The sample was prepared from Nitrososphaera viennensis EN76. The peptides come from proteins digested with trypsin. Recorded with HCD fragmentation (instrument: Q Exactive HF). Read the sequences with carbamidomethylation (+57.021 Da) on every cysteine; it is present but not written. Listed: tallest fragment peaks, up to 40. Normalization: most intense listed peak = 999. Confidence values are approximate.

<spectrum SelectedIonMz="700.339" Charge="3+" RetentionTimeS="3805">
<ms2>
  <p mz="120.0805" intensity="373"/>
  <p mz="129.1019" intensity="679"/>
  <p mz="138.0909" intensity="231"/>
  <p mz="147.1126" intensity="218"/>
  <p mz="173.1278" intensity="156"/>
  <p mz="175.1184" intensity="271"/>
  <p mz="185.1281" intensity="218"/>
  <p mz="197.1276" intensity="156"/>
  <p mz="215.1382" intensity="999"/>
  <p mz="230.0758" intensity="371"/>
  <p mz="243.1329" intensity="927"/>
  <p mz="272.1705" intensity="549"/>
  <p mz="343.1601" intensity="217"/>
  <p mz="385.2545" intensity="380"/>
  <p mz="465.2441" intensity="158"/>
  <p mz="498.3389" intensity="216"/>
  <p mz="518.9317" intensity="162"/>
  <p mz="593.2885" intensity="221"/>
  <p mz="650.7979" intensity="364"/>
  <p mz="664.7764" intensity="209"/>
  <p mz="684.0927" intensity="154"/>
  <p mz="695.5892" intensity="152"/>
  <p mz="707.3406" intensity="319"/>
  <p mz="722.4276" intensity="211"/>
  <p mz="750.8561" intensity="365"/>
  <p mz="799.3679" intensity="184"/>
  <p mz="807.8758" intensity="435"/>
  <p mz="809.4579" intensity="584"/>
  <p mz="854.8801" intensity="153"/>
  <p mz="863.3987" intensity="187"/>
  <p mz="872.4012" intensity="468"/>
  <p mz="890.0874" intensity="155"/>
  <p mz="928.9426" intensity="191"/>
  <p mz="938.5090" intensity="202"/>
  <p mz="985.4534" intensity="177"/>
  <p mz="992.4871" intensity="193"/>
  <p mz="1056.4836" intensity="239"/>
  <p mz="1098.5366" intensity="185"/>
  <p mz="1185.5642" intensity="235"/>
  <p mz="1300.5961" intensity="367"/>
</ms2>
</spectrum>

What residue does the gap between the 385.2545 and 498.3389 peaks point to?
Peak-to-peak difference 113.0844; matches leucine or isoleucine (L/I), residue mass 113.0841.

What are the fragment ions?
175.1184  y1
272.1705  y2
385.2545  y3
498.3389  y4
722.4276  y6
809.4579  y7
938.5090  y8
1098.5366  y9
1185.5642  y10
593.2885  y10^2
1300.5961  y11
650.7979  y11^2
707.3406  y12^2
750.8561  y13^2
807.8758  y14^2
872.4012  y15^2
928.9426  y16^2
243.1329  b2
799.3679  y14-NH3^2
863.3987  y15-H2O^2
215.1382  a2

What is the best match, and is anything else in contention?
#1 ELIENSLDSCESSHILPR, probability 0.99

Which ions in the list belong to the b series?
b2.

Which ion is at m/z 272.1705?
m/z 272.1705 = y2; the last 2 residues (PR), charge 1+.

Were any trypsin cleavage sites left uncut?
None.